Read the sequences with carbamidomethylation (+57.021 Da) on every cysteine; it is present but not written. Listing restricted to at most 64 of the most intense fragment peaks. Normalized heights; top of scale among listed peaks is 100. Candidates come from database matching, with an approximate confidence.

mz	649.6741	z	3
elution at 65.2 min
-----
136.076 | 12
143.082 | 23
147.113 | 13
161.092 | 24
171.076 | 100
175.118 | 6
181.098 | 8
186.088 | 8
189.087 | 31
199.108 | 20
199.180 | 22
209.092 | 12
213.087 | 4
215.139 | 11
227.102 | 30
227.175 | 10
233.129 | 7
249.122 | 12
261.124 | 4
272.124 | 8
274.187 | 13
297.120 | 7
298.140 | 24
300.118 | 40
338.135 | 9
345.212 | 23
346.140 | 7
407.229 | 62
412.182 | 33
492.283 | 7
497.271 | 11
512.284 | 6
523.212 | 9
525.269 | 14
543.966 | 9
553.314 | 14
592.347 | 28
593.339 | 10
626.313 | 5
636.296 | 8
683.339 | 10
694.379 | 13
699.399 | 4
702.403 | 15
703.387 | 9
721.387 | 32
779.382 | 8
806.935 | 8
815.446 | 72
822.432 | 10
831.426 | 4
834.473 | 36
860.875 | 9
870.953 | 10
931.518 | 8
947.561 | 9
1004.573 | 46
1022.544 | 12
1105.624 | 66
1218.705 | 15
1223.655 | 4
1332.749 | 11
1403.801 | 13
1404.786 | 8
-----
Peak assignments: 147.113 y1; 407.229 y3; 592.347 y5; 721.387 y6; 834.473 y7; 947.561 y8; 1004.573 y9; 1105.624 y10; 553.314 y10++; 1218.705 y11; 1332.749 y12; 1403.801 y13; 702.403 y13++; 815.446 y15++; 543.966 y15+++; 189.087 b2; 806.935 y15-NH3++; 870.953 y16-H2O++; 171.076 b2-H2O; 300.118 b3-H2O; 161.092 a2; 186.088 int. AN; 199.108 int. EP-CO; 199.180 int. LL-CO; 209.092 int. EP-H2O; 215.139 int. IT; 227.102 int. EP; 227.175 int. LL; 233.129 int. PY-CO; 261.124 int. PY; 298.140 int. PEA; 412.182 int. PEAN; 525.269 int. PEANI; 626.313 int. PEANIT; 136.076 Y immonium
Call: STEPEANITGLLEGKPYK
Probability: 99%
Precursor error: +0.4 ppm
Cleavages seen: 13 of 17
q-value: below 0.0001
Order not shown by the fragments: S1-T2, P4-E5, G14-K15, P16-Y17

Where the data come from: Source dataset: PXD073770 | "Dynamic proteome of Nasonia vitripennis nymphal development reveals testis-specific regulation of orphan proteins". Biological source: Nasonia vitripennis. Digest: trypsin. Spectra from Q Exactive HF.